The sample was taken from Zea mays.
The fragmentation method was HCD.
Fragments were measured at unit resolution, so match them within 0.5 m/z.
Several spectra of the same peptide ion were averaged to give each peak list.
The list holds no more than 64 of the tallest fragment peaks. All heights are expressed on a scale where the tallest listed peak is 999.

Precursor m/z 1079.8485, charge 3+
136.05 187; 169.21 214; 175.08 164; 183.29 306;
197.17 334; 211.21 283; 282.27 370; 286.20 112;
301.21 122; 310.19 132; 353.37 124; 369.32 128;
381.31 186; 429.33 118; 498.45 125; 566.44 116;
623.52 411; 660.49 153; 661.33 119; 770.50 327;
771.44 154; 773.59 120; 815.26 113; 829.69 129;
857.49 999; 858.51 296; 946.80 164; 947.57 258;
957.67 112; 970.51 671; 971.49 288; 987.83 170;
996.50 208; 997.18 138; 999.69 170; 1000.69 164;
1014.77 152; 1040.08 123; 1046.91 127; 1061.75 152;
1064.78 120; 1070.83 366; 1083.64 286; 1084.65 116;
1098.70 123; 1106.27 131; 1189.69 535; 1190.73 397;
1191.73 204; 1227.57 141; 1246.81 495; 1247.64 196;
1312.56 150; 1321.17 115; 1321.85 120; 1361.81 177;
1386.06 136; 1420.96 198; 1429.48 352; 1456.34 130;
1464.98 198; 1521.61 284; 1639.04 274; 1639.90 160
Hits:
- VPLASEGMTLVHSNYGGYDYLISFGGYNGR	0.99
Modifications: none; Calculated monoisotopic mass: 3236.5237 Da; Explained intensity: 65%
Assignments:
- immonium Y, 136.05
- a2, 169.21
- y1, 175.08
- b2, 197.17
- a3, 282.27
- b3, 310.19
- a4, 353.37
- b4, 381.31
- y8++, 429.33
- y5, 566.44
- y6, 623.52
- y7, 770.50
- y7 isotope, 771.44
- y8, 857.49
- y8 isotope, 858.51
- y9, 970.51
- y9 isotope, 971.49
- b19-H2O++, 987.83
- b19++, 996.50
- b10, 999.69
- y28+++, 1014.77
- y19-H2O++, 1061.75
- y19++, 1070.83
- y10, 1083.64
- y10 isotope, 1084.65
- b11, 1098.70
- y22++, 1227.57
- y11, 1246.81
- y11 isotope, 1247.64
- y24++, 1321.17
- y12, 1361.81
- y25++, 1386.06
- y26++, 1429.48
- y27++, 1464.98
- y28++, 1521.61
- y15 or b16-H2O, 1639.04